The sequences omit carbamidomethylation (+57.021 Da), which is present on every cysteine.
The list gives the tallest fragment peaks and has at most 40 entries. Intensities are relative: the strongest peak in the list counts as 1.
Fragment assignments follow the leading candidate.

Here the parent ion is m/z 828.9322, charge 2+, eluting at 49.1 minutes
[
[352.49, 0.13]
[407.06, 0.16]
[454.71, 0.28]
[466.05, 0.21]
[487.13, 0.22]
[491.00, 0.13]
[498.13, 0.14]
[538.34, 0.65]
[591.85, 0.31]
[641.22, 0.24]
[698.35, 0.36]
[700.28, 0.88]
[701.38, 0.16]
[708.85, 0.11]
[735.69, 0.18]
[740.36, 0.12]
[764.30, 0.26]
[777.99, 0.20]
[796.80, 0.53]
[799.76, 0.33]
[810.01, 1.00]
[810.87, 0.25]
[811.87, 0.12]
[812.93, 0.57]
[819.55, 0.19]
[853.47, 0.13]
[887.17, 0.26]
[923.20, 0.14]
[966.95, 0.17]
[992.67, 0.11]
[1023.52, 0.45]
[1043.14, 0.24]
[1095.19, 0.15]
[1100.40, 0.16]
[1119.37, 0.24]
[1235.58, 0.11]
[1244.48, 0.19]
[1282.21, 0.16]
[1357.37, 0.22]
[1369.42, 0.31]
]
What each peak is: y4 (538.34), y7 +DAY (887.17), y10 +EDL (1244.48), y11 +L (1357.37), y12 2+ +L (735.69), b10 (1119.37), b11 +Y (1282.21), b12 +S (1369.42), precursor-H2O 2+ (819.55)
Candidates, best first: {"SVLLEDLDAYYSLR": "near certain, 99%"}
PTMs: none; Formula: C75H117N17O25; Calculated mass: 1655.8407 Da; Backbone bonds with an ion: 7 of 13; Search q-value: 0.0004; Protein match: DNA helicase-2/ATP-dependent DNA helicase PcrA (C8U37_11446, A0A2T5IHK1); Residues whose order the peaks leave open: S1-V2, E5-L7, D8-Y10, L13-R14

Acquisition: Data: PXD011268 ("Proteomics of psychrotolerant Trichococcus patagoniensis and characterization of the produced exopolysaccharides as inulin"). In terms of species, the sample is from Trichococcus patagoniensis. Conditions of this sample: strain: DSM 18806T; material: cells; treatment: growth at 30 °C; extract: French press lysate, in-gel tryptic digest; fraction: gel slice a. Enzyme used for proteolysis: trypsin. Fragment spectra were generated by CID and measured on LTQ Orbitrap. Fragment m/z values are accurate only to about 0.5.